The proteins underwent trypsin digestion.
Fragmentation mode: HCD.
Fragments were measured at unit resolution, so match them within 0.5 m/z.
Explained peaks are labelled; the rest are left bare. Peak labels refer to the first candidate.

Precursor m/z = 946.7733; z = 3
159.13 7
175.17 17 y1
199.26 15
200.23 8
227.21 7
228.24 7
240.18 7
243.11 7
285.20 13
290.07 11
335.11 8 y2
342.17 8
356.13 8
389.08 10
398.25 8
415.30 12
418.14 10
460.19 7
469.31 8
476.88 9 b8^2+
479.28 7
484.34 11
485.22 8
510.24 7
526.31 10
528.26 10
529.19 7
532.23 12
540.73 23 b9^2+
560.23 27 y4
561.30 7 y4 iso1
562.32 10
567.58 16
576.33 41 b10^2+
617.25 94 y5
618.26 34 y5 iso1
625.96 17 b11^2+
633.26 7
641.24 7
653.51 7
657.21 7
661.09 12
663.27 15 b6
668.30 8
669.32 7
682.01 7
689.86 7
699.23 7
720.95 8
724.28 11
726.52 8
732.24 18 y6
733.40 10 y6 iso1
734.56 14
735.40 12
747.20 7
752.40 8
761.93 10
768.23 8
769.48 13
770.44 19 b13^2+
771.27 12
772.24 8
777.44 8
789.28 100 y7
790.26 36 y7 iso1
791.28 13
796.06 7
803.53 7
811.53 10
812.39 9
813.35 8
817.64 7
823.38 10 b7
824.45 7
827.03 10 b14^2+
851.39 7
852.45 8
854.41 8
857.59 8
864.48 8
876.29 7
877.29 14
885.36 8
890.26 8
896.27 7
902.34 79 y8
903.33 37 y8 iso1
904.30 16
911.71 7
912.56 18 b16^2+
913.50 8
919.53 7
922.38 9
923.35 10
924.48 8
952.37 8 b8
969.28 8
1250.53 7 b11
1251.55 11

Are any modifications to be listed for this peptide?
Yes. Present: carbamidomethylation on C7, dioxidation on W12 and carbamidomethylation on C24.

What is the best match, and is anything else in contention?
SPHQNVC[+57.0215]EQAVW[+31.9898]ALGNIIGDGPQC[+57.0215]R
Match probability: 0.90

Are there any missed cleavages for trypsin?
Missed cleavages: none.

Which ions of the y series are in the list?
y1, y2, y4, y5, y6, y7 and y8.